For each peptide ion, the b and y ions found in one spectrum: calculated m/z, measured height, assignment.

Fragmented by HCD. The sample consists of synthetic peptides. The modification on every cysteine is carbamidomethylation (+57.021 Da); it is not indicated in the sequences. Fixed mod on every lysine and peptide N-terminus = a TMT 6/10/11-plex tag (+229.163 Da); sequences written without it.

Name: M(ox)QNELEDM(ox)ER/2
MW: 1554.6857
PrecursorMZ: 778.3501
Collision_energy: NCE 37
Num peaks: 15
175.12 100 y1
304.16 24 y2
377.21 19 b1
451.20 48 y3
505.26 5 b2
566.22 14 y4
619.31 5 b3
748.35 29 b4
808.35 10 y6
861.43 14 b5
990.48 14 b6
1051.44 5 y8
1105.50 24 b7
1179.49 5 y9
1252.54 10 b8

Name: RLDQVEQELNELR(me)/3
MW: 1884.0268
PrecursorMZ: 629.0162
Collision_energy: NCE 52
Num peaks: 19
189.13 38 y1
193.64 19 b1^2+
250.18 2 b2^2+
302.22 21 y2
307.69 100 b3^2+
371.72 12 b4^2+
386.27 8 b1
421.26 4 b5^2+
431.26 3 y3
485.78 8 b6^2+
499.36 3 b2
545.30 4 y4
549.81 4 b7^2+
614.38 26 b3
658.39 3 y5
742.44 6 b4
787.43 2 y6
915.49 1 y7
970.55 3 b6

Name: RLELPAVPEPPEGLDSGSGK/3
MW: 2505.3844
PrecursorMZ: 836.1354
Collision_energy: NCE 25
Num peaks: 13
504.82 25 b7^2+
617.87 30 b9^2+
636.84 100 y11^2+
664.38 10 y5
666.40 10 b10^2+
749.88 30 y13^2+
922.01 10 b15^2+
949.52 5 y8
1008.64 35 b7
1175.61 10 y10
1234.74 25 b9
1272.66 10 y11
1498.76 5 y13